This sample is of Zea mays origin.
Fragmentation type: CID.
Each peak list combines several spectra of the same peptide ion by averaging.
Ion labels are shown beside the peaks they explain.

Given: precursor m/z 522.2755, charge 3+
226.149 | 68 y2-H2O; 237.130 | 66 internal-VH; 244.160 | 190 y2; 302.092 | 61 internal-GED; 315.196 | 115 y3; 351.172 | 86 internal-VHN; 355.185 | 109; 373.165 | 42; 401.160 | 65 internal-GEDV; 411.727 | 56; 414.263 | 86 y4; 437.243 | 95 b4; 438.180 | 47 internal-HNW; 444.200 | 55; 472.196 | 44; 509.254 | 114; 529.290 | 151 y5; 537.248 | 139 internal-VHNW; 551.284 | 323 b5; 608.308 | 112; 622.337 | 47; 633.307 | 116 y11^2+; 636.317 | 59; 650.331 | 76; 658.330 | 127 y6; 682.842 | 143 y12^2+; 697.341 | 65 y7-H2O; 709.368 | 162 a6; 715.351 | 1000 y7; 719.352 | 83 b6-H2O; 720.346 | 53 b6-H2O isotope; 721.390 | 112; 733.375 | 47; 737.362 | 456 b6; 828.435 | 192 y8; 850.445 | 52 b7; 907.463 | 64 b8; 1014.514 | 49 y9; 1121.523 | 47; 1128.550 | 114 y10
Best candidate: TVVHNWLGEDVAPK
Estimated probability: 99%
Modified residues: none
Elemental formula: C71H109N19O21
Monoisotopic mass: 1563.8045 Da
Intensity explained: 82%
Backbone bonds with an ion: 11 of 13